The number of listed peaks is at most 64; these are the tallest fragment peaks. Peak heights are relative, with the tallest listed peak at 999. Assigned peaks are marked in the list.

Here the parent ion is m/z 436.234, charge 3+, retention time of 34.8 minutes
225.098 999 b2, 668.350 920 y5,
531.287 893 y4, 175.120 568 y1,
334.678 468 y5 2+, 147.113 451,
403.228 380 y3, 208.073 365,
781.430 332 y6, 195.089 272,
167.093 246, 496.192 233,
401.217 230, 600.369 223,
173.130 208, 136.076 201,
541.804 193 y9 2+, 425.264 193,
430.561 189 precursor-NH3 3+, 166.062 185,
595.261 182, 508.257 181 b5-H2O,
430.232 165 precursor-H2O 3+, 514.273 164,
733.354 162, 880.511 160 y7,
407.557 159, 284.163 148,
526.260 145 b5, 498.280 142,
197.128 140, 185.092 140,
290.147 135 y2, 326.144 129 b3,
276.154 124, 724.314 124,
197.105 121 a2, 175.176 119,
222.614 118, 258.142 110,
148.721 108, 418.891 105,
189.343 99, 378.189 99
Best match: SHTTVIHQLDR [very high, 99%]
Formula: C55H91N19O18 | Calculated monoisotopic mass: 1305.6789 Da | Cleavages seen: 9 of 10 | Protein: LETM1 domain-containing protein 1 (Letmd1, Q924L1) | Neutral mass: 1305.680 Da | Residues whose order the peaks leave open: S1-H2

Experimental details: Organism(s): Mus musculus. Proteins were proteolysed with trypsin. The instrument in this experiment was Orbitrap Exploris 480; ions were fragmented by HCD.